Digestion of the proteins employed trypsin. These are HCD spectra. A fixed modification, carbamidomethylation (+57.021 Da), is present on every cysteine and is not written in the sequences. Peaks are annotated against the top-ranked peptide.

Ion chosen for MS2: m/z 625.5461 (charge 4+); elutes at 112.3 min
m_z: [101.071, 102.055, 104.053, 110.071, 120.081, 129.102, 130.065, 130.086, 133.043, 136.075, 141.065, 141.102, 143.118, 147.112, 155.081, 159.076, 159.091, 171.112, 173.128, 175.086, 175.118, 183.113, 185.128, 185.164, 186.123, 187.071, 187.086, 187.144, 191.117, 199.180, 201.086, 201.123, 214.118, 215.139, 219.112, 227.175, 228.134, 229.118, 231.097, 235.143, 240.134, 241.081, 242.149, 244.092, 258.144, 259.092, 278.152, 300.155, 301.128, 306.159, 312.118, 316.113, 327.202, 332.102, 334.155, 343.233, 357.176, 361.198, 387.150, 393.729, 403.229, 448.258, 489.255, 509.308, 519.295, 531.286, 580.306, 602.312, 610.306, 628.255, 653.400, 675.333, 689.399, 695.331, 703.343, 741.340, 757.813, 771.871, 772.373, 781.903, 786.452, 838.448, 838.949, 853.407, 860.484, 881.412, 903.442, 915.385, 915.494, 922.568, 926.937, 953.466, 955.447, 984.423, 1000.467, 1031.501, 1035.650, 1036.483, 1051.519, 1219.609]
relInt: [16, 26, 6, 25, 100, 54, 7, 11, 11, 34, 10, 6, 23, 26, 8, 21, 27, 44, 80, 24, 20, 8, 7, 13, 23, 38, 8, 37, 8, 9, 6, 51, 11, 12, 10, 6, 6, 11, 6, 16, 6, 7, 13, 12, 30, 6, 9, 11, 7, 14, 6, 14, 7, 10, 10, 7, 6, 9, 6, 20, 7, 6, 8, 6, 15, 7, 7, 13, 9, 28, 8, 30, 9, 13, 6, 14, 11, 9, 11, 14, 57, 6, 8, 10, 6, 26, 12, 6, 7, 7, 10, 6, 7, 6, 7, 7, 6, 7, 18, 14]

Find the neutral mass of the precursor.
2498.155 Da [(m/z − 1.00728) × 4].

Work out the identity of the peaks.
* 147.11 = y1 +K
* 278.15 = y2 +M
* 448.26 = y4 +GL
* 519.30 = y5 +A
* 689.40 = y7 +GI
* 786.45 = y8 +P
* 393.73 = y8²⁺
* 915.49 = y9 +E
* 602.31 = y11²⁺ +CK
* 703.34 = y13²⁺ +SN[Deamidated]
* 771.87 = y14²⁺ +H
* 853.41 = y15²⁺ +Y
* 926.94 = y16²⁺ +F
* 1000.47 = y17²⁺ +F
* 171.11 = b2 +LG
* 300.16 = b3 +E
* 741.34 = b20³⁺
* 129.10 = y1-H2O
* 130.09 = y1-NH3
* 143.12 = a2
* 242.15 = GIA internal
* 316.11 = GEE internal
* 387.15 = GEEA internal
* 509.31 = PGIAGL internal
* 102.06 = imm E
* 104.05 = imm M
* 110.07 = imm H
* 120.08 = imm F
* 133.04 = imm C(cam)
* 136.08 = imm Y
* 772.37 = y14²⁺ iso1

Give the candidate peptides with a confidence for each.
LGEEAFFYHSN[Deamidated]CKEPGIAGLMK
Match confidence: secure

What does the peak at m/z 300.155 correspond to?
Ion: b3. m/z: 300.155. Corresponds to the first 3 residues (LGE), charge 1+.

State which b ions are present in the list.
b2, b3 and b20.

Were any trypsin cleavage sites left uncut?
1, C-terminal to K13.